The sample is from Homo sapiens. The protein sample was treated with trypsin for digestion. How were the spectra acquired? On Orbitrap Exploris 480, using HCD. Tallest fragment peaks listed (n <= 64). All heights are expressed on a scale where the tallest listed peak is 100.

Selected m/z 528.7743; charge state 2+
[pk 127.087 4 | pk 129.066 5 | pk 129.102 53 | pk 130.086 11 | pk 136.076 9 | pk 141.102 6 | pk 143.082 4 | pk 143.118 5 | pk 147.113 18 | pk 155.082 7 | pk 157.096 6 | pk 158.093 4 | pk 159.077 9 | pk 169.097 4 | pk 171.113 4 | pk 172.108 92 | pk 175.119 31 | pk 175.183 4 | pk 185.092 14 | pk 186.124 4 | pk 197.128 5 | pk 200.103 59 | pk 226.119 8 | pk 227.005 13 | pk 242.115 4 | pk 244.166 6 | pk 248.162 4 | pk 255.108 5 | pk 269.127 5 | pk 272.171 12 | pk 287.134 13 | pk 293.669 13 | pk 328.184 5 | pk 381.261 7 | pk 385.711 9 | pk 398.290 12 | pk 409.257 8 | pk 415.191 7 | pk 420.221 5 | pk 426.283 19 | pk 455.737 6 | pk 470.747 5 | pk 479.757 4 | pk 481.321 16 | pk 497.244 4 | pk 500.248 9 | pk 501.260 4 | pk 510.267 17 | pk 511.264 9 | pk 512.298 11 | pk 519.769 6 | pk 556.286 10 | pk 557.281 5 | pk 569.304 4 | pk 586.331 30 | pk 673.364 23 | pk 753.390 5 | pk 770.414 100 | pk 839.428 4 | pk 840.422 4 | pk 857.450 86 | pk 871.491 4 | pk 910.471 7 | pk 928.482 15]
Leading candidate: (+57.02)-AASPSPQSVR [0.85]
Modifications: carbamidomethylation on the N-terminus
Formula: C43H73N15O16
Explained intensity: 63%
Backbone bonds with an ion: 6 of 9
Observed mass: 1055.534 Da
Order taken from the database: P6-V9
Assignments:
[pk 127.087 4 = ? | pk 129.066 5 = b1 | pk 129.102 53 = ? | pk 130.086 11 = ? | pk 136.076 9 = ? | pk 141.102 6 = ? | pk 143.082 4 = ? | pk 143.118 5 = ? | pk 147.113 18 = ? | pk 155.082 7 = ? | pk 157.096 6 = internal SP-CO | pk 158.093 4 = y1-NH3 | pk 159.077 9 = internal AS | pk 169.097 4 = ? | pk 171.113 4 = ? | pk 172.108 92 = a2 | pk 175.119 31 = y1 | pk 175.183 4 = ? | pk 185.092 14 = internal SP | pk 186.124 4 = ? | pk 197.128 5 = ? | pk 200.103 59 = b2 | pk 226.119 8 = internal PQ | pk 227.005 13 = ? | pk 242.115 4 = ? | pk 244.166 6 = ? | pk 248.162 4 = ? | pk 255.108 5 = ? | pk 269.127 5 = b3-H2O | pk 272.171 12 = ? | pk 287.134 13 = b3 | pk 293.669 13 = y5^2 | pk 328.184 5 = y6-H2O^2 | pk 381.261 7 = ? | pk 385.711 9 = y7^2 | pk 398.290 12 = ? | pk 409.257 8 = ? | pk 415.191 7 = ? | pk 420.221 5 = y8-H2O^2 | pk 426.283 19 = ? | pk 455.737 6 = y9-H2O^2 | pk 470.747 5 = ? | pk 479.757 4 = ? | pk 481.321 16 = ? | pk 497.244 4 = ? | pk 500.248 9 = ? | pk 501.260 4 = ? | pk 510.267 17 = ? | pk 511.264 9 = ? | pk 512.298 11 = ? | pk 519.769 6 = p-H2O^2 | pk 556.286 10 = ? | pk 557.281 5 = ? | pk 569.304 4 = y5-NH3 | pk 586.331 30 = y5 | pk 673.364 23 = y6 | pk 753.390 5 = y7-NH3 | pk 770.414 100 = y7 | pk 839.428 4 = y8-H2O | pk 840.422 4 = y8-NH3 | pk 857.450 86 = y8 | pk 871.491 4 = ? | pk 910.471 7 = y9-H2O | pk 928.482 15 = y9]